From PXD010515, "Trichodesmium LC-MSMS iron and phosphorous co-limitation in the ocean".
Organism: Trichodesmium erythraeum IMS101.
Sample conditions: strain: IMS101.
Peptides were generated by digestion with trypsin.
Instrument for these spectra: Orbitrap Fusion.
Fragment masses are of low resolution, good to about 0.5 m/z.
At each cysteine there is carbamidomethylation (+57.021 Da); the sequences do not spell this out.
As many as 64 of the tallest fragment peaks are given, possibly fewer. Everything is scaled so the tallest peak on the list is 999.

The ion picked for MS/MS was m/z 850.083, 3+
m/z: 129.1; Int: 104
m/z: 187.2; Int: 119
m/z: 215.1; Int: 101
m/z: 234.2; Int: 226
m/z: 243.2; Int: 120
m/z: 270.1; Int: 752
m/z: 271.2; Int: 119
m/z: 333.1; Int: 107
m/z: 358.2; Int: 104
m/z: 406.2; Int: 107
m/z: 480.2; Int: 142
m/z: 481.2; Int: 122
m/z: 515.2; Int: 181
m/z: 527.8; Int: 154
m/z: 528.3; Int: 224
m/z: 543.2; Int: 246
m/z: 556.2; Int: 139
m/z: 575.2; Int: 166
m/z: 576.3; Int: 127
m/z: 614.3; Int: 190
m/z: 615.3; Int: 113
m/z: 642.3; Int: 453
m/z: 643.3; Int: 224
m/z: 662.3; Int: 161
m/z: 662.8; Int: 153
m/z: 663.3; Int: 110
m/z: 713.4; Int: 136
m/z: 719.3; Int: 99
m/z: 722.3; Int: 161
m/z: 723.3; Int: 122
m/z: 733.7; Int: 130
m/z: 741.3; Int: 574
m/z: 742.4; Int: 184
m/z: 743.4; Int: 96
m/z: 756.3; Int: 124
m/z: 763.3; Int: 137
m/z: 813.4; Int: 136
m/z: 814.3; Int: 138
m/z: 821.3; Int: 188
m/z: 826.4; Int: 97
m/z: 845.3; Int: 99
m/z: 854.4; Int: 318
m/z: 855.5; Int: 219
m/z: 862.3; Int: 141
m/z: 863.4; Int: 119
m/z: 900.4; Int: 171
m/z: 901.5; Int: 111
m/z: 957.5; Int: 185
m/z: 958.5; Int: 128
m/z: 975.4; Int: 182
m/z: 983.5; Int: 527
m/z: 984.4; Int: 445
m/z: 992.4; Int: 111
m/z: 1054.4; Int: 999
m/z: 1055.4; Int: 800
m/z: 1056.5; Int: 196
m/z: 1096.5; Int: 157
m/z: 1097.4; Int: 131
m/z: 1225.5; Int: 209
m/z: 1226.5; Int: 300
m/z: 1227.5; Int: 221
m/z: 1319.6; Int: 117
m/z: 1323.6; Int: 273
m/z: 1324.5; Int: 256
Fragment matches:
129.1	y1-H2O
234.2	y2
333.1	y3
406.2	b4
480.2	y4
515.2	a5
527.8	y10 2+
543.2	b5
614.3	a6 or y12 2+
642.3	b6
643.3	b6 isotope
662.8	y13 2+
741.3	b7
742.4	b7 isotope
756.3	y6
813.4	y7
826.4	a8
854.4	b8
855.5	b8 isotope
900.4	y8
901.5	y8 isotope
957.5	y9
958.5	y9 isotope
983.5	b9
1054.4	y10
1055.4	y10 isotope
1096.5	b10
1097.4	b10 isotope
1225.5	b11
1226.5	y12
1227.5	y12 isotope
1323.6	y13
1324.5	y13 isotope
Proposed sequence: GQYGHVVIELEPGDPGSGFEFVSK [0.99]
Mods: none
Chemical formula: C116H170N28O37
Calculated mass: 2547.2282 Da
Share of listed intensity explained: 62%
Bond coverage: 17 of 23
Precursor neutral mass: 2547.227 Da